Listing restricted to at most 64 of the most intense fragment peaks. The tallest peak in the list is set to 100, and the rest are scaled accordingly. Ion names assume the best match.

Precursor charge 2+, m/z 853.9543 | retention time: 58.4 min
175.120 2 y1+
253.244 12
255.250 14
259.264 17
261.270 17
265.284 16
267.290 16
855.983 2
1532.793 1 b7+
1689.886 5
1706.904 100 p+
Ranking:
  (tmtpro)-C(cam)YEEVK(tmtpro)DR, low, 50%
  other, low, 50%
Measured neutral mass: 1705.894 Da

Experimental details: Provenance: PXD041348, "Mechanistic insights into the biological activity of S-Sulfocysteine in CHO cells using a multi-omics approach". The sample analysed here came from Cricetulus griseus. Experimental condition: run type: fraction series; strain: CHO-K1 GS; material: cells; extract: tryptic peptides, high pH reversed-phase fraction; fraction: fraction 2. Proteolytic enzyme: trypsin. The peptides were measured on timsTOF Pro.